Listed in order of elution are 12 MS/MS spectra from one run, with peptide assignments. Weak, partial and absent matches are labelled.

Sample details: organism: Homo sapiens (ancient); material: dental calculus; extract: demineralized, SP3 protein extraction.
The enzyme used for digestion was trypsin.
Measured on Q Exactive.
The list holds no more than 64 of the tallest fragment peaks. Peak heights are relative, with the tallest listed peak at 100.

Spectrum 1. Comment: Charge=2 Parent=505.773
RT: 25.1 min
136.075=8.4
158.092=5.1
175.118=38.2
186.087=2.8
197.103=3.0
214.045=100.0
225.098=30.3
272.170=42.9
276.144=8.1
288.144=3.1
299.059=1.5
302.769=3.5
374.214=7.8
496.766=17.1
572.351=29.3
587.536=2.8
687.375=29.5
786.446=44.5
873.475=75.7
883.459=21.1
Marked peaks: {"175.118": "y1 +R", "374.214": "y4 +AAG", "572.351": "y6 +VV", "687.375": "y7 +D", "786.446": "y8 +V", "873.475": "y9 +S", "225.098": "b2 +HS", "158.092": "y1-NH3", "197.103": "a2", "496.766": "prec-H2O++"}
Interpretation: HSVDVVAAGR
Confidence: 0.98

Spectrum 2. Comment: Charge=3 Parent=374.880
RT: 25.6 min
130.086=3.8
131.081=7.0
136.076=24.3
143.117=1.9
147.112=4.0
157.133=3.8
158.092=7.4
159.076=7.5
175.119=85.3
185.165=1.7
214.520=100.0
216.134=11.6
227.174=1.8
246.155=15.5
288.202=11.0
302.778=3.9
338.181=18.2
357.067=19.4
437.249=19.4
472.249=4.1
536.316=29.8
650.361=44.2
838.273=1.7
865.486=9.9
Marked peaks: -
Interpretation: no confident match

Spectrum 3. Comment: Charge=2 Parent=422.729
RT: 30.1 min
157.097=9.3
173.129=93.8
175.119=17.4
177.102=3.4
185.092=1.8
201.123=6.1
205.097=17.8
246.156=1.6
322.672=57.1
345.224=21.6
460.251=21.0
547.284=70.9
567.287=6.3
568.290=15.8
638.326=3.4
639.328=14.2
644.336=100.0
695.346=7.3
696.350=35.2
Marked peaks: {"175.119": "y1 +R", "246.156": "y2 +A", "345.224": "y3 +V", "460.251": "y4 +D", "547.284": "y5 +S", "644.336": "y6 +P", "322.672": "y6++", "201.123": "b2 +SL", "173.129": "a2", "157.097": "internal-PS-CO", "185.092": "internal-PS"}
Interpretation: SLPSDVAR
Confidence: 0.99

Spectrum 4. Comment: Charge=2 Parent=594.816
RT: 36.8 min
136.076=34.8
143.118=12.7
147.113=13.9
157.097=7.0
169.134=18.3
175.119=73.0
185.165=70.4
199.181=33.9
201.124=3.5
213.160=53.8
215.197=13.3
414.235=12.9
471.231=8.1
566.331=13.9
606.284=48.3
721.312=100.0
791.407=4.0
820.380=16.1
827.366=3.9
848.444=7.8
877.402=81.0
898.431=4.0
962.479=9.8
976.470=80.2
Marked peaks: {"175.119": "y1 +R", "606.284": "y6", "721.312": "y7 +D", "820.380": "y8 +V", "877.402": "y9 +G", "976.470": "y10 +V", "213.160": "b2 +IV", "185.165": "a2", "157.097": "internal-VG"}
Interpretation: IVVGVDGSESAR
Confidence: 0.99

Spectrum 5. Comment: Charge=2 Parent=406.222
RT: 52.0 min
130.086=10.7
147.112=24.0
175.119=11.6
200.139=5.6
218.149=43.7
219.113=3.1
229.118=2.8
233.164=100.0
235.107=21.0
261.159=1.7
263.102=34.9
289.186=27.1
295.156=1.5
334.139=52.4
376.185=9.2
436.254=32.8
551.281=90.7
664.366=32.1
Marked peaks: {"147.112": "y1 +K", "218.149": "y2 +A", "289.186": "y3 +A", "436.254": "y4 +F", "551.281": "y5 +D", "664.366": "y6 +I", "261.159": "b2 +FI", "376.185": "b3 +D", "130.086": "y1-NH3", "200.139": "y2-H2O", "233.164": "a2", "219.113": "internal-FA", "229.118": "internal-ID", "235.107": "internal-DF-CO", "263.102": "internal-DF", "334.139": "internal-DFA"}
Interpretation: FIDFAAK
Confidence: 0.98

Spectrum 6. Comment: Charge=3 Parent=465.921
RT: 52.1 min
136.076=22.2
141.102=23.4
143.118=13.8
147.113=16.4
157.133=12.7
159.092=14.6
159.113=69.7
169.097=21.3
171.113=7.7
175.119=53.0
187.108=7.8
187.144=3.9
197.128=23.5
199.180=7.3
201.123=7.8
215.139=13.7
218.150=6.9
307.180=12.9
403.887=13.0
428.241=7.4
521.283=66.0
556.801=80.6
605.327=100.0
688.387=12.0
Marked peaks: {"175.119": "y1 +R", "307.180": "y5++", "428.241": "y7++ +LE", "521.283": "y8++ +W", "556.801": "y9++ +A", "605.327": "y10++ +P", "403.887": "y10+++", "187.108": "b2 +SV", "169.097": "b2-H2O", "159.113": "a2", "197.128": "internal-VP", "159.092": "Imm-W"}
Interpretation: SVPAWLEARPNR
Confidence: 0.95

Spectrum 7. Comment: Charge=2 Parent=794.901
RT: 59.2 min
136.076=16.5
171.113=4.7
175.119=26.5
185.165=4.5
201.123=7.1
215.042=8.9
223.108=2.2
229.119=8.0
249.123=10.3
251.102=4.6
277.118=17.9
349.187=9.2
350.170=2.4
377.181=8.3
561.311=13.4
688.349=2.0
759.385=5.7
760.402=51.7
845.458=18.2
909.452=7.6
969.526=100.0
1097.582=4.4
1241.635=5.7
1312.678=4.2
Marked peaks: {"175.119": "y1 +R", "688.349": "y6", "759.385": "y7 +A", "969.526": "y9 +PL", "1097.582": "y10 +Q", "1241.635": "y12 +GS", "1312.678": "y13 +A", "277.118": "b2 +FE", "249.123": "a2"}
Interpretation: FEAGSQPLAQAAGWR
Confidence: 0.99

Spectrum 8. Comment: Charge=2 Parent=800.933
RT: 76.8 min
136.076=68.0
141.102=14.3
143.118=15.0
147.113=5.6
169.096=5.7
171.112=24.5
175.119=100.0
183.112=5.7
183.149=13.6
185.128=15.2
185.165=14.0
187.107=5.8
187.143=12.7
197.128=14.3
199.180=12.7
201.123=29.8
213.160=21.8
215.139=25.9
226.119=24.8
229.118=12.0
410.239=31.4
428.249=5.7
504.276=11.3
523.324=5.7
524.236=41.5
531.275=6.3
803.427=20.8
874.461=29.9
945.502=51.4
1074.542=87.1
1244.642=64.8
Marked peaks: {"175.119": "y1 +R", "504.276": "y4 +LES", "803.427": "y7 +ALD", "874.461": "y8 +A", "945.502": "y9 +A", "1074.542": "y10 +E", "1244.642": "y12 +GI", "187.107": "b2 +VS", "169.096": "b2-H2O", "226.119": "b3-H2O", "143.118": "internal-GL-CO", "171.112": "internal-GL", "185.128": "internal-AL", "201.123": "internal-LD-CO", "229.118": "internal-LD"}
Interpretation: VSGLGIEAAALDLESR
Confidence: 0.99

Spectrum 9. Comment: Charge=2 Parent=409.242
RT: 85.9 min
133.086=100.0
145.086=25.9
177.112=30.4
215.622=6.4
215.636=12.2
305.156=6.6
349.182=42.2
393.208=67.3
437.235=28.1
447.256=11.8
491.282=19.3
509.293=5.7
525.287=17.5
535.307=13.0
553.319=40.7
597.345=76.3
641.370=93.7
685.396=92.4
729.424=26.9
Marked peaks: -
Interpretation: no reliable match

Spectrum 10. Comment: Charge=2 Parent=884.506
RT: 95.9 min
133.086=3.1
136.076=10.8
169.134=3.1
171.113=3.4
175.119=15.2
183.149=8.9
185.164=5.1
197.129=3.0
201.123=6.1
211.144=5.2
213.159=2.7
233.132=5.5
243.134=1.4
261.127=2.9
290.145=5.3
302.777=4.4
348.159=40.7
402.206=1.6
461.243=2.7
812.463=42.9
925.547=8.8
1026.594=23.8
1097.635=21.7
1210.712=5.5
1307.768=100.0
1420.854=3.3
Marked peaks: -
Interpretation: no reliable match

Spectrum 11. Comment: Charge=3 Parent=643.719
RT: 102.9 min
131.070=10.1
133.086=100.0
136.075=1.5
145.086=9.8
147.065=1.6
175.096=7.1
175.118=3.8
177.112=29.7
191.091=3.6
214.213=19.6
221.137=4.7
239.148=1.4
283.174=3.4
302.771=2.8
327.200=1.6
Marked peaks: -
Interpretation: no peptide assigned

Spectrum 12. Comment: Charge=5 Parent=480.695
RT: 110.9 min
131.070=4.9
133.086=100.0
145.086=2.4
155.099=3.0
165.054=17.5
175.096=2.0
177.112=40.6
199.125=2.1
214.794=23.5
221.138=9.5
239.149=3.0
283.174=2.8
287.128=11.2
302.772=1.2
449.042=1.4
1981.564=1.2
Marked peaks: -
Interpretation: no peptide assigned